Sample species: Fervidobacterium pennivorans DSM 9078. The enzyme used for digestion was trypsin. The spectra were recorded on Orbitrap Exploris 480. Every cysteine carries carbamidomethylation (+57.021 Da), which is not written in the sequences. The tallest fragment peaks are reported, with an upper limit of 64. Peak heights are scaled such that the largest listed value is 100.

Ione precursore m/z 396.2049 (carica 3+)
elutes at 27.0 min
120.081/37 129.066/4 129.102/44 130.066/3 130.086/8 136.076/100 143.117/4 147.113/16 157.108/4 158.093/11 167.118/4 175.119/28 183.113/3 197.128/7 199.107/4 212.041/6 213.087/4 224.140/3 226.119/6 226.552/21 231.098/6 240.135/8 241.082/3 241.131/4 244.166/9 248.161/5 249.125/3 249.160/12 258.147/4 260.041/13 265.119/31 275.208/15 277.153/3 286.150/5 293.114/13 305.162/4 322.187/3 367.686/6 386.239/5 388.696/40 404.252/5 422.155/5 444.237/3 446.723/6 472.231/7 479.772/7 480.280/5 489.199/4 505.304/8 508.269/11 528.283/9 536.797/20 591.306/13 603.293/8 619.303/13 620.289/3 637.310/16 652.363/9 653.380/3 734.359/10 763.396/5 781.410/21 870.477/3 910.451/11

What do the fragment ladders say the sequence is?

Precursor m/z 396.2049, charge 3+, neutral mass 1185.593 Da.

The y ladder begins at 19.018 (water plus a proton) and is read from the C-terminus:
y1 147.113: +128.095 = K
y2 275.208: +128.095 = K
y3 404.252: +129.044 = E
y4 505.304: +101.052 = T
y5 652.363: +147.059 = F
y6 781.410: +129.047 = E
y7 910.451: +129.041 = E
Going from the last y ion to the whole peptide (MH+): 276.15 = a gap, perhaps L/I + Y

The steps fix {276.15}EEFTEKK, where a mass stands for residues that they leave open.

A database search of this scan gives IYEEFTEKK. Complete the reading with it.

276.15 Da is IY, whose residues add up to 276.147.
Calculated mass 1185.592 Da; observed 1185.593 Da.

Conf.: 99%
Peaks accounted for:
120.081: imm(F)
129.102: y1-H2O+
130.086: y1-NH3+
136.076: imm(Y)
147.113: y1+
249.160: a2+
275.208: y2+
277.153: b2+
386.239: y3-H2O+
404.252: y3+
422.155: int(YEE)
446.723: y7-H2O++
505.304: y4+
652.363: y5+
763.396: y6-H2O+
781.410: y6+
910.451: y7+